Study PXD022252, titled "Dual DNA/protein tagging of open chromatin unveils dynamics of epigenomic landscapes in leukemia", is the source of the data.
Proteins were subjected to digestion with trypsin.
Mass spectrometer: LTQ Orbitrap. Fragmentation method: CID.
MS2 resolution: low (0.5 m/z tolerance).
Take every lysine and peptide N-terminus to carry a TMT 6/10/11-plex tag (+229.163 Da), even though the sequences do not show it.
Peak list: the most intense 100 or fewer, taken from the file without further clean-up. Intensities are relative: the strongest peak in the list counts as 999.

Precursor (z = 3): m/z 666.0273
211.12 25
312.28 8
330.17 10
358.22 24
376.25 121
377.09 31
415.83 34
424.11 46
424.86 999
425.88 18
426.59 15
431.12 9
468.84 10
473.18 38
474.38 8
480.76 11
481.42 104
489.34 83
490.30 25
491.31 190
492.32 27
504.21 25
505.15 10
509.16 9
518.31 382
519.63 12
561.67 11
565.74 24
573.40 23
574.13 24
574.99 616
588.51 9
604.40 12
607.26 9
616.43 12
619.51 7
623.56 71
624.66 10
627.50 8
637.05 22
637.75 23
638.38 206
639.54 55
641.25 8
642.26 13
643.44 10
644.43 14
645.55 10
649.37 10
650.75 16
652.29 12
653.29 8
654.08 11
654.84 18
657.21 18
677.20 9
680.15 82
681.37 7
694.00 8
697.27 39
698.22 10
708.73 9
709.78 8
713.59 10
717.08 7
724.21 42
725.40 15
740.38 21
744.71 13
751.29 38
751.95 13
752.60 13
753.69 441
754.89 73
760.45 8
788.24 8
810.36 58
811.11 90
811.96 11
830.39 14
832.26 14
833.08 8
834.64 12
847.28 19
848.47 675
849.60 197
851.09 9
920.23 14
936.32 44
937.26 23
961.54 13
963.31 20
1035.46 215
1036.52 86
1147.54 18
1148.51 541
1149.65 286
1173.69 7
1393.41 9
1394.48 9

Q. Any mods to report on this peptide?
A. No, there is none to report.

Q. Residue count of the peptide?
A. 13 residues.

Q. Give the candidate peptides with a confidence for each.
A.
#1 ESYDPDVIPLFDK [0.99]

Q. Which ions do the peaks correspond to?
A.
mz,ion
358.22,y1-H2O
376.25,y1
377.09,y1 iso1
424.86,y5++
473.18,y2-H2O
481.42,y6++
491.31,y2
492.32,y2 iso1
518.31,b7++
565.74,b8-H2O++
574.99,b8++
623.56,b9++
637.05,y9++
638.38,y3
639.54,y3 iso1
680.15,b10++
724.21,b4
725.40,b4 iso1
751.29,y4
753.69,b11++
811.11,b12++
848.47,y5
849.60,y5 iso1
936.32,b6
937.26,b6 iso1
1035.46,b7
1036.52,b7 iso1
1148.51,b8
1149.65,b8 iso1

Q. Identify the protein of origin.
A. Biorientation of chromosomes in cell division protein 1-like 1 (BOD1L1, Q8NFC6), residues 1294 to 1306.

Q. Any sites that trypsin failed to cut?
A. Missed sites: 0.

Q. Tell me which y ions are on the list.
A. y1, y2, y3, y4, y5, y6 and y9.